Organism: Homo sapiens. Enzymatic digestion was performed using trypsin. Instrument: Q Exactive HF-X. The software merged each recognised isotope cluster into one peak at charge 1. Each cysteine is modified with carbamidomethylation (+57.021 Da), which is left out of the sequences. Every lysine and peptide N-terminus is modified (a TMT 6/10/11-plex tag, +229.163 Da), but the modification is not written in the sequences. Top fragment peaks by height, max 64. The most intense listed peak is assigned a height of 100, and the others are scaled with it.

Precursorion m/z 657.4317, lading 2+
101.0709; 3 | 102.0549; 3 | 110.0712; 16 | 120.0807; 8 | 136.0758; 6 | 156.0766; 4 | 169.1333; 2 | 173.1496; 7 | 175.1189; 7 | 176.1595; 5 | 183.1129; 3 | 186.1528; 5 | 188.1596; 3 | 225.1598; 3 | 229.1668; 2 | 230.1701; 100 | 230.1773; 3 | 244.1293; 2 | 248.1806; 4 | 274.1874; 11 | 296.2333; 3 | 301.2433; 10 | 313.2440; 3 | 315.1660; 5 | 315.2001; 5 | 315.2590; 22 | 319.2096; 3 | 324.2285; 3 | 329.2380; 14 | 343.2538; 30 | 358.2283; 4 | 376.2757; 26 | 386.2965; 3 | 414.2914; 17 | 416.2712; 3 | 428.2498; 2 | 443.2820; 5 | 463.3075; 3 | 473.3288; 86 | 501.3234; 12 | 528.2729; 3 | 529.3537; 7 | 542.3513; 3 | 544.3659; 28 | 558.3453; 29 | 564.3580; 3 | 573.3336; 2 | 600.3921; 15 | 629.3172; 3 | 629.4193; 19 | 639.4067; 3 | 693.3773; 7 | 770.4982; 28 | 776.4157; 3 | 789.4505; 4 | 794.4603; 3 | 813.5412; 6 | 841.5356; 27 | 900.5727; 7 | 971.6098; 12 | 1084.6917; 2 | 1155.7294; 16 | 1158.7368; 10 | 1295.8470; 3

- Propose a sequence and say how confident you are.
  1. IASGVIAPK | high

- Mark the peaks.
  230.1701 intact tag
244.1293 int. SGV
315.1660 int. ASGV
315.2590 a(1)
343.2538 b(1)
376.2757 y(1)
386.2965 a(2)
414.2914 b(2)
473.3288 y(2)
501.3234 b(3)
544.3659 y(3)
558.3453 b(4)
639.4067 b(5)-18
770.4982 b(6)
813.5412 y(6)
841.5356 b(7)
900.5727 y(7)
971.6098 y(8)

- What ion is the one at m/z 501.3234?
  The peak at m/z 501.3234 belongs to b(3), i.e. the first 3 residues (IAS), charge 1+.

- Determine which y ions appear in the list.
  y1, y2, y3, y6, y7 and y8.